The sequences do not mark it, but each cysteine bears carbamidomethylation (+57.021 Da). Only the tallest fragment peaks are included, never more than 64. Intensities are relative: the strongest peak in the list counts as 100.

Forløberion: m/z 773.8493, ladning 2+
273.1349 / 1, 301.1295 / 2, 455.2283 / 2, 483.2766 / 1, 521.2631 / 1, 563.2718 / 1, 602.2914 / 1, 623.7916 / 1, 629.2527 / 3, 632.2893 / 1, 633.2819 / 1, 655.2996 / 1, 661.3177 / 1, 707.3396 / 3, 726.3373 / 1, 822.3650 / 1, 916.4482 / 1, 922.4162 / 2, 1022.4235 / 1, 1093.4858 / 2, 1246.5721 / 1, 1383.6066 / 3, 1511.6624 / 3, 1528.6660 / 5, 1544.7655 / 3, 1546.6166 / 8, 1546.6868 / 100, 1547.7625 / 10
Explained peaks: 273.1349 a2, 301.1295 b2, 521.2631 y5, 623.7916 y11^2+, 707.3396 y6, 822.3650 y7, 1246.5721 y11, 1546.6868 precursor
Leading candidate: YHSSHLDWSASEK, 0.90
PTMs: none
Calculated mass: 1545.6848 Da
Mass error: -0.5 ppm
Matched intensity: 68%
Bond coverage: 4 of 12

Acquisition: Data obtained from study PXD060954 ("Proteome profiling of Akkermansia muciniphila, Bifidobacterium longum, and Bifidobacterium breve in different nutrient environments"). The analysed material came from Akkermansia muciniphila ATCC BAA-835. Conditions of this sample: strain: ATCC BAA-835; treatment: monoculture; medium: BHI base medium; material: cell pellet; time: 24 h. enzyme=trypsin. The mass spectrometer was timsTOF Pro.